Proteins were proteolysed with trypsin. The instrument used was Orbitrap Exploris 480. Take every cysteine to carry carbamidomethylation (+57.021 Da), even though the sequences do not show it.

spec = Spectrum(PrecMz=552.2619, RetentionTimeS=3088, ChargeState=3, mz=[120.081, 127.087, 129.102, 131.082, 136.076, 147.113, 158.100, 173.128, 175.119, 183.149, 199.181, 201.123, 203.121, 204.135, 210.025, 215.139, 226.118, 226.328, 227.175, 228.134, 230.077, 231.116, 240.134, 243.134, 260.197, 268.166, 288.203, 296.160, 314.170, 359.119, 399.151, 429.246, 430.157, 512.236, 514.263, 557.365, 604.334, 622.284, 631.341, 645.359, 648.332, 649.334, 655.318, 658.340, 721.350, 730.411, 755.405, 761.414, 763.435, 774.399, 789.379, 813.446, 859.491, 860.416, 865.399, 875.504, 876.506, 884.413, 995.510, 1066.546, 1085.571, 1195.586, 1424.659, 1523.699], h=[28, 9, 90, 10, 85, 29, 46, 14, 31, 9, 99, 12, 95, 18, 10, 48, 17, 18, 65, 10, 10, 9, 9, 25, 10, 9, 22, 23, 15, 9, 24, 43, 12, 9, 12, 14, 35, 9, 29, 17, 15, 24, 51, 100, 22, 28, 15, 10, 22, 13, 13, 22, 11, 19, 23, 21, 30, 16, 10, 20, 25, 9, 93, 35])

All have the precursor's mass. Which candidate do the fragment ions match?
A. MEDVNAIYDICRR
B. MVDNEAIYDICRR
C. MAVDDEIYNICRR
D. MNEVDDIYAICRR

B, which is MVDNEAIYDICRR.

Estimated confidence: 99%
Fragment annotation:
136.076 → Imm-Y
175.119 → y1
203.121 → a2
231.116 → b2
359.119 → DNE internal
430.157 → DNEA internal
604.334 → y4
655.318 → y10++
865.399 → y6-NH3
995.510 → y7
1066.546 → y8
1195.586 → y9
1424.659 → y11
Looks chimeric with: ELAMPGEDLK/2 at m/z 551.78, with y1 147.113, b2 243.134, y2 260.197, b3 314.170, y6 658.340, y7 789.379, y8 860.416